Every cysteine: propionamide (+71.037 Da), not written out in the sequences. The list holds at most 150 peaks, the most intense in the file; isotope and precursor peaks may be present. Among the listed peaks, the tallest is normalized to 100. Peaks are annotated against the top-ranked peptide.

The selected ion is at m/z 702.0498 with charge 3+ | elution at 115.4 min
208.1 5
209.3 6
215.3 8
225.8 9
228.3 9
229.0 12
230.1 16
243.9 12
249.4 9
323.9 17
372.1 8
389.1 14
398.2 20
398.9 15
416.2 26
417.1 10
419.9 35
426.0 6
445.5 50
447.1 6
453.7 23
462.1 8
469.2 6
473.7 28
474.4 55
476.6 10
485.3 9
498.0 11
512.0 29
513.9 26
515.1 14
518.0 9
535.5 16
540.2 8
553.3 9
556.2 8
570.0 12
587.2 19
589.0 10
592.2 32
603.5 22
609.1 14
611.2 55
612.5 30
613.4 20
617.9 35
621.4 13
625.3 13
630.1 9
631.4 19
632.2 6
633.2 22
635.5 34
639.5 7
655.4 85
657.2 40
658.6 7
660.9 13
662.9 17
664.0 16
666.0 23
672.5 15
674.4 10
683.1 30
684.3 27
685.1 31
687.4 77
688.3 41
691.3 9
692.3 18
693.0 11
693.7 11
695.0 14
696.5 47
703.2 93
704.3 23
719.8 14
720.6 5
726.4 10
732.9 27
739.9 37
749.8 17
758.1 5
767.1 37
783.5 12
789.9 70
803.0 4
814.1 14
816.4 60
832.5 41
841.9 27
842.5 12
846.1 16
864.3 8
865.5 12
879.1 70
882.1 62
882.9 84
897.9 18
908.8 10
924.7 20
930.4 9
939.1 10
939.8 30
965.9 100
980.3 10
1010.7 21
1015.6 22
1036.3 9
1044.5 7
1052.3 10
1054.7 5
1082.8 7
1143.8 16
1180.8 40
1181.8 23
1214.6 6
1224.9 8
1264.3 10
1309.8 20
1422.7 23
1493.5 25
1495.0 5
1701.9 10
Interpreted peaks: y3^2 209.3, y4 474.4, y5 611.2, y8 924.7, y13^2 767.1, y13^3 512.0, y15^2 882.1, b10 1180.8, b11 1309.8, b11^2 655.4, b14^2 816.4, b17^2 965.9, y13-H2O^2 758.1, prec-H2O^3 696.5, b10 iso1 1181.8
Proposed sequence: DLITERIPLEELAHGLER (secure)
Mods: none
Molecular formula: C92H154N26O30
Mass error: -2.3 ppm
Intensity explained: 24%
Bonds covered: 8 of 17
Protein match: Alcohol dehydrogenase (CPZ25_001450, A0A4P9C3S3)
Location: 314-331
Measured neutral mass: 2103.128 Da
Stretches of unproven order: D1-I3, T4-E5, R6-E10, L12-A13, L16-E17

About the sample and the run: The specimen is from Eubacterium maltosivorans. Sample conditions: material: cells; time: late exponential phase. Digestion of the proteins employed trypsin. Precursors were fragmented using CID; instrument: LTQ Orbitrap. Low-resolution MS/MS; allow 0.5 m/z on fragment masses.